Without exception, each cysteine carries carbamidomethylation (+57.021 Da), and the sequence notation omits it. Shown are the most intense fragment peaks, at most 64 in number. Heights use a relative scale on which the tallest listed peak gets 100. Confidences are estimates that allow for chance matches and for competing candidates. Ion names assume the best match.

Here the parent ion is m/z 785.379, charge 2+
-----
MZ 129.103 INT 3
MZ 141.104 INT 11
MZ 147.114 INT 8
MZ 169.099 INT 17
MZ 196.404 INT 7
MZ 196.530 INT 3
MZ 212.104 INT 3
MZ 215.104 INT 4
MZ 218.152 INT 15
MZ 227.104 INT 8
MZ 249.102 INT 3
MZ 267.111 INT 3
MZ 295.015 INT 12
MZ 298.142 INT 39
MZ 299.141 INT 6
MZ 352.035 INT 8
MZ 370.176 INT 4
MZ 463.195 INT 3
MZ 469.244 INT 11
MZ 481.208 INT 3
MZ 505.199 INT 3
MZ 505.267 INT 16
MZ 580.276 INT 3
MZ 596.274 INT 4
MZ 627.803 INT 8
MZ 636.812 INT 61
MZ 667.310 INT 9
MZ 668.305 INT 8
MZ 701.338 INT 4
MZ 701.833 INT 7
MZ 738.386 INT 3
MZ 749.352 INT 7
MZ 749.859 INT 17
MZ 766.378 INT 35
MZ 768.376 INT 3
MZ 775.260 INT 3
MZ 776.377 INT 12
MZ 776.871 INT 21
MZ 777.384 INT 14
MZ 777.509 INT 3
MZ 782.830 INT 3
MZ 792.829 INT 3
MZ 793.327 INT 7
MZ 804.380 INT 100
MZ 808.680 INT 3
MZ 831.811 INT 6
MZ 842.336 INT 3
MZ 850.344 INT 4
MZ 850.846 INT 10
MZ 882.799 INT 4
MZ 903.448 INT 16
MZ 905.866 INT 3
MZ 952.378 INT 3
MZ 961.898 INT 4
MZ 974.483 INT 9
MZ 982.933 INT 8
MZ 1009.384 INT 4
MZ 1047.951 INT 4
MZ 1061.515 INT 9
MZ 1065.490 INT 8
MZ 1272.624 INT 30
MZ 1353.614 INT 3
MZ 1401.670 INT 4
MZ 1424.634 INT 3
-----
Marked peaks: y1+ +K (147.114), y2+ +A (218.152), y5+ +GTE (505.267), y8+ +PSD (804.380), y9+ +V (903.448), y10+ +A (974.483), y11+ +S (1061.515), y13+ +PN (1272.624), y13++ (636.812), y14+ +E (1401.670), y14++ (701.338), y15++ +P (749.859), b2+ +AP (169.099), b3+ +E (298.142), b6+ +PNS (596.274), b7+ +A (667.310), b8+ +V (766.378), b11+ +PSD (1065.490), y1-H2O+ (129.103), y13-H2O++ (627.803), b8-NH3+ (749.352), a2+ (141.104), a8+ (738.386), prec-H2O++ (776.377), prec-NH3++ (776.871), internal PN (212.104), internal PE (227.104), internal PNSA (370.176), internal PNSAV (469.244)
Peptide call: APEPNSAVPSDGTEAK, probability 0.99
Matched intensity: 74%
Cleavages seen: 10 of 15
Source protein: B-cell CLL/lymphoma 7 protein family member A (BCL7A, Q4VC05)
Protein positions: 116-131
Protein's organism: Homo sapiens
Measured neutral mass: 1568.743 Da

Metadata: This sample is of Homo sapiens origin. Fragmentation technique: HCD.